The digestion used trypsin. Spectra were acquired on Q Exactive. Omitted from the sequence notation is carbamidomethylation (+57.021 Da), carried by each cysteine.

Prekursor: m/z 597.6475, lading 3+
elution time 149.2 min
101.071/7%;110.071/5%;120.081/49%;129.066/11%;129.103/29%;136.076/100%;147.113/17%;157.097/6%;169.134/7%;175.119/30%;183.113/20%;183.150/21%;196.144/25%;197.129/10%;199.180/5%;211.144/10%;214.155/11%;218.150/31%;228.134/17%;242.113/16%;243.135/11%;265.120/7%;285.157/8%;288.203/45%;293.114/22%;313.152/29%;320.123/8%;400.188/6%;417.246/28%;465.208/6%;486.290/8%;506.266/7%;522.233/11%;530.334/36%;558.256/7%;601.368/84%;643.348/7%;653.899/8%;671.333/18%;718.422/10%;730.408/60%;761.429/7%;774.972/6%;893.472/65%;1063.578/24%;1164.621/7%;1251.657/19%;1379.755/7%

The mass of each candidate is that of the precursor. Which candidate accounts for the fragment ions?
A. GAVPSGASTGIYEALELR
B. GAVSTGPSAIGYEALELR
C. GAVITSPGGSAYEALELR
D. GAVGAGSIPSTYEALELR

Choose A, GAVPSGASTGIYEALELR.

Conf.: 99%
Peak annotations: a2 = 101.07 | b2 = 129.07 | Imm-Y = 136.08 | internal VP-CO = 169.13 | y1 = 175.12 | internal VP = 197.13 | b3 = 228.13 | internal PSG = 242.11 | internal LE = 243.14 | internal YE-CO = 265.12 | y2 = 288.20 | internal YE = 293.11 | internal PSGA = 313.15 | y3 = 417.25 | y4 = 530.33 | y5 = 601.37 | y6 = 730.41 | y7 = 893.47 | y9 = 1063.58 | y10 = 1164.62 | y11 = 1251.66